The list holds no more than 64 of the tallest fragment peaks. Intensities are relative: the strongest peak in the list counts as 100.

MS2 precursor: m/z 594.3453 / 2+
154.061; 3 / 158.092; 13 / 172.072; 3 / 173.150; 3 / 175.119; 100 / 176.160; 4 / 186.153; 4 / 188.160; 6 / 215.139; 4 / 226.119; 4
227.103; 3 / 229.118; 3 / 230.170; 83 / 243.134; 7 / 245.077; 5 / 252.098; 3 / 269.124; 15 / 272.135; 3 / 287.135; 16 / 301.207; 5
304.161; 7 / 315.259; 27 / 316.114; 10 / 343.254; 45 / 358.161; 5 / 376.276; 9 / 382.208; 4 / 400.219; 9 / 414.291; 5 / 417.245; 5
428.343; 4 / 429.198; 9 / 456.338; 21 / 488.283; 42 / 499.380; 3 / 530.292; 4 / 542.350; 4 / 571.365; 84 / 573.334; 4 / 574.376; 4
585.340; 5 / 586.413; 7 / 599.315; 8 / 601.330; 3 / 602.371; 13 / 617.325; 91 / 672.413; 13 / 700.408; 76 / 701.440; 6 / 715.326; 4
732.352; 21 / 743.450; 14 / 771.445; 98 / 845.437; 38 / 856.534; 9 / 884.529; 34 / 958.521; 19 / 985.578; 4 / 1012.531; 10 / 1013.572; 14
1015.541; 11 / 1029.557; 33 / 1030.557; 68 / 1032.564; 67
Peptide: (tmt)-LLDEALER - toss-up; or (tmt)-LLDEAIER - toss-up; or (tmt)-LIDEALER - long shot
Neutral mass: 1186.676 Da
Interpreted peaks (best match): 175.119 [y1] | 304.161 [y2] | 417.245 [y3] | 488.283 [y4] | 617.325 [y5] | 732.352 [y6] | 845.437 [y7] | 343.254 [b1] | 456.338 [b2] | 571.365 [b3] | 700.408 [b4] | 771.445 [b5] | 884.529 [b6] | 1013.572 [b7] | 158.092 [y1-NH3] | 287.135 [y2-NH3] | 400.219 [y3-NH3] | 599.315 [y5-H2O] | 715.326 [y6-NH3] | 315.259 [a1] | 428.343 [a2] | 672.413 [a4] | 743.450 [a5] | 856.534 [a6] | 985.578 [a7] | 585.340 [precursor-H2O^2] | 215.139 [internal LE-CO] | 229.118 [internal LD] | 243.134 [internal LE] | 245.077 [internal DE] | 316.114 [internal DEA] | 358.161 [internal LDE] | 429.198 [internal LDEA] | 230.170 [intact tag]

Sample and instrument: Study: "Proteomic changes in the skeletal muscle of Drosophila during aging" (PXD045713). The sample was obtained from Drosophila melanogaster. Sample details: run type: fraction series; strain: w1118; material: thorax (skeletal muscle), male; mixed conditions: age 1 week and 8 weeks; fraction: 9. For digestion, trypsin was used. Mass spectrometer: Orbitrap Fusion. Fragmentation method: HCD.